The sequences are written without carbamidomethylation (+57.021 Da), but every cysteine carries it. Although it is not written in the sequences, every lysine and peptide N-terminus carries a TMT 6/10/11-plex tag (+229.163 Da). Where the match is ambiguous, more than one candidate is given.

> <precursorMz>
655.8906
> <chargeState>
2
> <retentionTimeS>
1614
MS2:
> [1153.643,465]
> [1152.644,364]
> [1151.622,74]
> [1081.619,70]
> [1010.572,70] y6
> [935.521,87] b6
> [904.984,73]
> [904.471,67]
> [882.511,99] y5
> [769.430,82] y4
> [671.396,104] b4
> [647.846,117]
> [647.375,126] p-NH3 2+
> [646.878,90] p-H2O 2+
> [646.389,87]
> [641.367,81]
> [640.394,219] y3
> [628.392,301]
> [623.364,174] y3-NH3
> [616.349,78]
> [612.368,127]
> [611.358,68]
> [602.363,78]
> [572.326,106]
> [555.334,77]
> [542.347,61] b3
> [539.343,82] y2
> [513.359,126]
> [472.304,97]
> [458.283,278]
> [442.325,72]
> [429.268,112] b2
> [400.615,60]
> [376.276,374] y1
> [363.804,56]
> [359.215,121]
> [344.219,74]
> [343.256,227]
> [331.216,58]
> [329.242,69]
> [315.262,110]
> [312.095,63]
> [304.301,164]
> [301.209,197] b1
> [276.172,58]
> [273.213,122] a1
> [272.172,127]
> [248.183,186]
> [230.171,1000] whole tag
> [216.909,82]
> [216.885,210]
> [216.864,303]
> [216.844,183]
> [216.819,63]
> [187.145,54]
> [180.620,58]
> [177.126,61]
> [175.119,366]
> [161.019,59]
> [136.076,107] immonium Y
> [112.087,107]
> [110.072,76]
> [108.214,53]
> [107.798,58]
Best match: AQLETYK
Conf.: 99%
Chemical formula: C54[13C]8H101N11[15N]2O17; Theoretical neutral mass: 1309.7647 Da; Precursor mass error: +1.4 ppm; Intensity explained: 34%; Order taken from the database: none

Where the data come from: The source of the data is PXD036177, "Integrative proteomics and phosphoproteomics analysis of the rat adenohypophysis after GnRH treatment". The sample was prepared from Rattus norvegicus. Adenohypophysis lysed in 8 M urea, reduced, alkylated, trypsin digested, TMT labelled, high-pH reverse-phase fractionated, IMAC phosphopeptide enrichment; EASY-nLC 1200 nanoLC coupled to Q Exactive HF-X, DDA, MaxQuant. Digestion protease: trypsin. Spectra were acquired by HCD fragmentation.